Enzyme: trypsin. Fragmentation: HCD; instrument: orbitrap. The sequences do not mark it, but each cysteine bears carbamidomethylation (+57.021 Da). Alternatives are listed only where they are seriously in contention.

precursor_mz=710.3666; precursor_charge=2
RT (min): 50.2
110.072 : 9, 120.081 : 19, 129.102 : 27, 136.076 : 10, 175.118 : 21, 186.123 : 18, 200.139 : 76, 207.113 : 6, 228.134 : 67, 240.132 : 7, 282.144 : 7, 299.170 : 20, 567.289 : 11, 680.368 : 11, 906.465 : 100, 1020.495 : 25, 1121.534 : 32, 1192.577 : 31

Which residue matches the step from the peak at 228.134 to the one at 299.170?
The gap is 71.036, which matches alanine (A), residue mass 71.037.

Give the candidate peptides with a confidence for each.
- NLATNPEIATGYR, probability 0.99

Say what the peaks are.
906.465,y8
200.139,a2
228.134,b2
1192.577,y11
1020.495,y9
175.118,y1
299.170,b3
567.289,y5
680.368,y6
136.076,imm(Y)
282.144,b3-NH3

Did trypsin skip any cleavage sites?
It has none.

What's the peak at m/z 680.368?
m/z 680.368 = y6; the last 6 residues (IATGYR), charge 1+.